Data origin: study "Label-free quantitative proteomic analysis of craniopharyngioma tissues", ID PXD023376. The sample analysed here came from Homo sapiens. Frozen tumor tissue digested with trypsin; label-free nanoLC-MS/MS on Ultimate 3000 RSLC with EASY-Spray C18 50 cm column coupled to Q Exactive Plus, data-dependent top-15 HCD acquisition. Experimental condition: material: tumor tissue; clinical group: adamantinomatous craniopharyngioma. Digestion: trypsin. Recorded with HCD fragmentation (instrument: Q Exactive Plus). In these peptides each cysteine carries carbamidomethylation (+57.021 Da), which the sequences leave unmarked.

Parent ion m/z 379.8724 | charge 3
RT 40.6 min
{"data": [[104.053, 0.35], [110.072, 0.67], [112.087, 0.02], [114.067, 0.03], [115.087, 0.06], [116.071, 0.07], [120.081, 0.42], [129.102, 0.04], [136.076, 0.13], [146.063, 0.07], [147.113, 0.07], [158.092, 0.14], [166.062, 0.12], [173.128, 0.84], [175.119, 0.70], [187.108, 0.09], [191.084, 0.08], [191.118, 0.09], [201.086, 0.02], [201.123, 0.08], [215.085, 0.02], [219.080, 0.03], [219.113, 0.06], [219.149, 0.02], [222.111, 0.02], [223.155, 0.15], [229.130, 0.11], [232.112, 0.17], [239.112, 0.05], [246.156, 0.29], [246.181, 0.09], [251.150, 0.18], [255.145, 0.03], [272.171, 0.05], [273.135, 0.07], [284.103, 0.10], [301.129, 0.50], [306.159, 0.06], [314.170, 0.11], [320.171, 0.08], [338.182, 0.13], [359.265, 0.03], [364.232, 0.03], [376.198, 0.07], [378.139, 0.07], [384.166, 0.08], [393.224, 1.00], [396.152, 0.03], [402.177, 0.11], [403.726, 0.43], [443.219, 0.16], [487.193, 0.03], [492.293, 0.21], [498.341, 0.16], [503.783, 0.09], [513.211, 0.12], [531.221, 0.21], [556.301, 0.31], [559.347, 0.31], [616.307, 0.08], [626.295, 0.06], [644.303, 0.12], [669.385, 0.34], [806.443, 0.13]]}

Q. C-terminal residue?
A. The residue is arginine (R).

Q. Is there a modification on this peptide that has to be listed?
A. No, nothing to report.

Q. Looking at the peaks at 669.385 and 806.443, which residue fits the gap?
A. The observed gap, 137.058, agrees with the residue mass of histidine (H), 137.059.

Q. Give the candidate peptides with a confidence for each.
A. MSIHLIHMR
Reliability: near certain, 99%

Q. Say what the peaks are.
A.
175.119: y1
110.072: imm(H)
403.726: y6^2
104.053: imm(M)
669.385: y5
556.301: y4
443.219: y3
158.092: y1-17
806.443: y6
338.182: internal SIH
503.783: y8^2
191.084: a2
320.171: internal SIH-18
306.159: y2
364.232: internal IHL
219.080: b2
222.111: y3^2
112.087: imm(R-17)

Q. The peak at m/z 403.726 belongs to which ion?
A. m/z 403.726, ion y6^2, the last 6 residues (HLIHMR), charge 2+.